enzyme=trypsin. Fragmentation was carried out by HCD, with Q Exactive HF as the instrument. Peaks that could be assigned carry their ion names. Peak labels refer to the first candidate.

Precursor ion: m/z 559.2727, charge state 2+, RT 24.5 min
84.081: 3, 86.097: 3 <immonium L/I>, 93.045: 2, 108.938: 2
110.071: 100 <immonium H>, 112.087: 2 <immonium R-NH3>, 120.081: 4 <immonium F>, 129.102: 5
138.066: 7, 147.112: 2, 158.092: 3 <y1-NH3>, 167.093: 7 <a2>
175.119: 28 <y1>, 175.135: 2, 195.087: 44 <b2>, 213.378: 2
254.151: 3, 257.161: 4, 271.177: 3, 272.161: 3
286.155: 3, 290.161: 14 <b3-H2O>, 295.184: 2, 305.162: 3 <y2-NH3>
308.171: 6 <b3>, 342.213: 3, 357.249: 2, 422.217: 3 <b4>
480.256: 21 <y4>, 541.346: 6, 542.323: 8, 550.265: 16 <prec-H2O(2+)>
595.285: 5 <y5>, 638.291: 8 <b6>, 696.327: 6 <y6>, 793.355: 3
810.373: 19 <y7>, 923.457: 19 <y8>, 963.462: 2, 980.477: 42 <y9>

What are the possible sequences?
HGLNTDASFR
Posterior probability: 99%
Lower-ranked matches: none in contention

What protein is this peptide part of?
Phenylalanine--tRNA ligase beta subunit (pheT, A0ABY0UA74, Maribacter dokdonensis), residues 364 to 373; it is shared, with other genes numbering 1.

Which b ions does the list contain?
b2, b3, b4 and b6.

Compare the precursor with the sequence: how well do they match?
Referenced to the computed m/z of 559.2729, the error is -0.3 ppm.